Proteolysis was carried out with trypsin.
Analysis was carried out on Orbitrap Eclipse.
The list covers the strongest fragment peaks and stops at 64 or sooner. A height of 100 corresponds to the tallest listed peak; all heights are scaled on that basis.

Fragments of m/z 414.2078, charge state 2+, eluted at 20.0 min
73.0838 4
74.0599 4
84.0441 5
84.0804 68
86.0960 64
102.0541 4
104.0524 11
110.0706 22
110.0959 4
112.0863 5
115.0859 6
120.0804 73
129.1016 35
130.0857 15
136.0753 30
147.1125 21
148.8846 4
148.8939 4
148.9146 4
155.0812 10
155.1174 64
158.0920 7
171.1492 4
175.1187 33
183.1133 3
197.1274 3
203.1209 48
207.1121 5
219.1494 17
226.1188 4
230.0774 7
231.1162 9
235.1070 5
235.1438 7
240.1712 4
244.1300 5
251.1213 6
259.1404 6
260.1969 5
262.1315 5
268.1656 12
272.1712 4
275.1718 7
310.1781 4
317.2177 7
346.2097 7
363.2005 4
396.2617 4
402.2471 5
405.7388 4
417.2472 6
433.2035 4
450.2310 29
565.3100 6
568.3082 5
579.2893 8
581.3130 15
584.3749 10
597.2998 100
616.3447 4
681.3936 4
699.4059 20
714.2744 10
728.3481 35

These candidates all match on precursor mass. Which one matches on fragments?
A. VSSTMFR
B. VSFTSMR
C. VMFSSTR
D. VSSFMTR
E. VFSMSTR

VMFSSTR, candidate C.

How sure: 0.99
Peaks accounted for: 74.0599 [T immonium], 104.0524 [M immonium], 112.0863 [R-NH3 immonium], 120.0804 [F immonium], 158.0920 [y(1)-NH3+], 175.1187 [y(1)+], 203.1209 [a(2)+], 231.1162 [b(2)+], 259.1404 [y(2)-NH3+], 363.2005 [y(3)+], 433.2035 [y(4)-NH3+], 450.2310 [y(4)+], 579.2893 [y(5)-H2O+], 597.2998 [y(5)+], 728.3481 [y(6)+]